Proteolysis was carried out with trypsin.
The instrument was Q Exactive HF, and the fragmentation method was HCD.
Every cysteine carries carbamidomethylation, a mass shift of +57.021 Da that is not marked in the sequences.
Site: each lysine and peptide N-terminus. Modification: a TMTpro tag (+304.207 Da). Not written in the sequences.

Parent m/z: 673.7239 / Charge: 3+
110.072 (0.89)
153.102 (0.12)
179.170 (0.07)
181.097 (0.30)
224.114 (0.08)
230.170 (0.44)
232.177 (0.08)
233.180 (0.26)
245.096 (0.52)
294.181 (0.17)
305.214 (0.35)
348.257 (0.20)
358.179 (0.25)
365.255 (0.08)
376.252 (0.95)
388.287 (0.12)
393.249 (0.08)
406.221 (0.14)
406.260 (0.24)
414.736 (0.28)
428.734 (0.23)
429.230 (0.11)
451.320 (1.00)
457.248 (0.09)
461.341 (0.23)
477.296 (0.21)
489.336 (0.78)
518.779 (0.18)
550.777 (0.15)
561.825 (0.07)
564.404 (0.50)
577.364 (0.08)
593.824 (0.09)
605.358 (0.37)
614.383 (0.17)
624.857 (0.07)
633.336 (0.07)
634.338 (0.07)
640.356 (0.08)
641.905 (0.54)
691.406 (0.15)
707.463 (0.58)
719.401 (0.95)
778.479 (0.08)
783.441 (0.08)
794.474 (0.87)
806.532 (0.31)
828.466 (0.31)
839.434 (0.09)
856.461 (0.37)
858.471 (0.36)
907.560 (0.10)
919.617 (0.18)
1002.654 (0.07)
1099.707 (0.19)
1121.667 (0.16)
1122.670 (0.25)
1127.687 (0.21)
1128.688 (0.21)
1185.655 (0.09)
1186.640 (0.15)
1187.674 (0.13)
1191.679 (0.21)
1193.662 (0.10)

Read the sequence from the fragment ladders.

The 3+ precursor ion, m/z 673.7239, has neutral mass 2018.150 Da.

The y-ion series, read from the C-terminus, with a start of 19.018 (water plus a proton):
y1 451.320: +432.302 = K(+304.21)
y2 564.404: +113.084 = L/I
y3 707.463: +143.059 = E(+14.02)
y4 806.532: +99.069 = V
y5 919.617: +113.085 = L/I
Last y -> MH+ (whole peptide): 1099.54 = an unresolved gap

b series (read from the N-terminus; start 1.007, a proton):
b1 406.260: +405.253 = T with the terminal +304.21
b2 477.296: +71.036 = A
b3 605.358: +128.062 = Q
b4 719.401: +114.043 = N
b5 856.461: +137.060 = H

Across the two ladders, b 856.461 to the complement of y 919.617: 244.09 = a gap consistent with D + E, or M(+15.99) + P

Result: TAQNH[gap 244.09]LVE(+14.02)LK, incomplete where a mass is shown. L stands for leucine or isoleucine, which have the same mass.

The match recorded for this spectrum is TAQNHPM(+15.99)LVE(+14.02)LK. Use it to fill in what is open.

Gap 244.09 -> PM(+15.99) (244.088)
The whole peptide comes to 2018.148 Da, against 2018.150 measured.

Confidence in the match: 0.90
Peak annotations:
110.072: imm H
305.214: intact tag
358.179: int(PM(+15.99)L)
406.260: b1
428.734: b5^2+
451.320: y1
457.248: int(PM(+15.99)LV)
477.296: b2
550.777: b7^2+
564.404: y2
577.364: a3
605.358: b3
691.406: a4
707.463: y3
719.401: b4
806.532: y4
828.466: a5
839.434: b5-NH3
856.461: b5
919.617: y5
1002.654: y6-CH4SO
1099.707: y7-CH4SO